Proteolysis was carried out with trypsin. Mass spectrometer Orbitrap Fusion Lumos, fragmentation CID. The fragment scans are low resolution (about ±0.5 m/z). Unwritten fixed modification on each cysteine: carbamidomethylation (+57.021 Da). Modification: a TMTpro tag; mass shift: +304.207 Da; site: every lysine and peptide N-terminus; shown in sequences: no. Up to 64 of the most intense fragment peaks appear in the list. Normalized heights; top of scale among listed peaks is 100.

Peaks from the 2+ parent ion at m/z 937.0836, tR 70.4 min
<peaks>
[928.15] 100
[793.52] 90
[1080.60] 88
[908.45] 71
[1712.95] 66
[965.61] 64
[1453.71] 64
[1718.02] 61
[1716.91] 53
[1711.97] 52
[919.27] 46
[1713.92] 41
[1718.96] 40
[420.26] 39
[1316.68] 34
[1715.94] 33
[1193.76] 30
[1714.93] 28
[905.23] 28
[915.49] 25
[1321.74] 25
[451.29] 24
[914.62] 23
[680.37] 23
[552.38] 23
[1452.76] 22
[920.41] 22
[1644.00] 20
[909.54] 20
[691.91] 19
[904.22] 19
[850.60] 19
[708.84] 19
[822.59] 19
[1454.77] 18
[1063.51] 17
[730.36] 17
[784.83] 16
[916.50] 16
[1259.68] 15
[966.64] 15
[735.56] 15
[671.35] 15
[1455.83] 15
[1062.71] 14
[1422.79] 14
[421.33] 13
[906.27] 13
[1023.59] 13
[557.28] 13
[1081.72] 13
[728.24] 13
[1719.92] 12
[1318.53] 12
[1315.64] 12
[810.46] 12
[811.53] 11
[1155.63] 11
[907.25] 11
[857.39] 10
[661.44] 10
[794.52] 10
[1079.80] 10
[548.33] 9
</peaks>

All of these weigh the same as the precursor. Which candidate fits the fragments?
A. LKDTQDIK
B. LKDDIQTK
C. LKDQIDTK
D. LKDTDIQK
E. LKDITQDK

Choice B (LKDDIQTK).

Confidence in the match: very high, 99%
Assignments:
* 451.29 = y1
* 552.38 = y2
* 661.44 = b6 2+
* 680.37 = y3
* 793.52 = y4
* 794.52 = y4 isotope
* 822.59 = a2
* 850.60 = b2
* 908.45 = y5
* 909.54 = y5 isotope
* 928.15 = prec-H2O 2+
* 965.61 = b3
* 966.64 = b3 isotope
* 1023.59 = y6
* 1062.71 = b4-H2O
* 1063.51 = b4-NH3
* 1080.60 = b4
* 1081.72 = b4 isotope
* 1193.76 = b5
* 1321.74 = b6
* 1422.79 = b7
* 1455.83 = y7